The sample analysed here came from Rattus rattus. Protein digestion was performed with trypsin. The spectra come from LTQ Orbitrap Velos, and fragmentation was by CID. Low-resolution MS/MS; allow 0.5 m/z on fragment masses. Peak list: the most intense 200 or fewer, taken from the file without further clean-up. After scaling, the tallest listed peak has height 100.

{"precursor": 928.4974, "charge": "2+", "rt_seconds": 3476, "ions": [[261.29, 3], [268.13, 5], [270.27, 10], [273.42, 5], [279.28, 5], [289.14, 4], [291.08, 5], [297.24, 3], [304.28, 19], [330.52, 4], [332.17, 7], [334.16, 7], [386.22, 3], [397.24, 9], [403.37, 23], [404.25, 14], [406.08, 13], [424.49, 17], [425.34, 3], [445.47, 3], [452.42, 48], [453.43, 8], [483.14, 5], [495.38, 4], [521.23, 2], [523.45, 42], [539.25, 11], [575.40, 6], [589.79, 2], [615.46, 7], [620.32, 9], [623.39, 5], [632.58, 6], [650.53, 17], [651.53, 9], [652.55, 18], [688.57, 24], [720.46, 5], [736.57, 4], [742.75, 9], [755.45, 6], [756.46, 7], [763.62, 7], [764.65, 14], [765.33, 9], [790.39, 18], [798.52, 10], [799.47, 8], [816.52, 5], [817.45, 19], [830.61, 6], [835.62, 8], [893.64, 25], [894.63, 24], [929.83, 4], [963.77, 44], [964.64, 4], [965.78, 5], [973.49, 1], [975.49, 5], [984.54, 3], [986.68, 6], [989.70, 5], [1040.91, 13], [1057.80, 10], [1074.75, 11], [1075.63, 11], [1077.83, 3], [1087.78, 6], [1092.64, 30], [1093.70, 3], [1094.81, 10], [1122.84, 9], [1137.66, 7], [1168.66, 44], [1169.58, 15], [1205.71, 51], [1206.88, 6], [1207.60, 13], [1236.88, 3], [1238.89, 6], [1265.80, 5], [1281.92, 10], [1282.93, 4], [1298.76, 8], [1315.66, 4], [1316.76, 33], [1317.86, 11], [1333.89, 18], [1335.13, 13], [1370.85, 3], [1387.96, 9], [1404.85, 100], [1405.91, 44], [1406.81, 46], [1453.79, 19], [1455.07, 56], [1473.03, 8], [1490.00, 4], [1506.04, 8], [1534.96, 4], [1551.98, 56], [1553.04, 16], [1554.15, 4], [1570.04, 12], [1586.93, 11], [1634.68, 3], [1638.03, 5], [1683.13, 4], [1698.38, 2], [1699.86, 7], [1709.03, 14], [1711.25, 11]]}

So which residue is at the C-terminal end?
Arginine, i.e. R.

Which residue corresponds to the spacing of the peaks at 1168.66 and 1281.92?
gap=113.26; residue=leucine or isoleucine (L/I); residue mass=113.08

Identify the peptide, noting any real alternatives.
[iTRAQ8plex]-FAQLEFQLGDVER, 0.99

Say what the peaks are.
1404.85 -> y12; 1205.71 -> y10; 452.42 -> b1; 1168.66 -> b7; 963.77 -> y8; 1405.91 -> y12 iso1; 523.45 -> b2; 1316.76 -> y11-NH3; 1092.64 -> y9; 893.64 -> b5; 688.57 -> y6; 403.37 -> y3; 1453.79 -> b10; 304.28 -> y2; 1333.89 -> y11; 424.49 -> a1; 1169.58 -> b7 iso1; 764.65 -> b4; 1075.63 -> y9-NH3; 1317.86 -> y11-NH3 iso1; 798.52 -> y7-H2O; 1281.92 -> b8; 651.53 -> b3; 453.43 -> b1 iso1; 1206.88 -> y10 iso1; 575.40 -> y5; 816.52 -> y7; 495.38 -> a2; 964.64 -> y8 iso1; 1282.93 -> b8 iso1; 1534.96 -> b11-H2O; 736.57 -> a4; 1093.70 -> y9 iso1

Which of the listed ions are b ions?
b1, b2, b3, b4, b5, b7, b8 and b10.

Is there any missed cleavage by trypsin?
Zero.

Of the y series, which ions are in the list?
y2, y3, y5, y6, y7, y8, y9, y10, y11 and y12.

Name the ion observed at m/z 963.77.
Ion: y8. m/z: 963.77. Corresponds to the last 8 residues (FQLGDVER), charge 1+.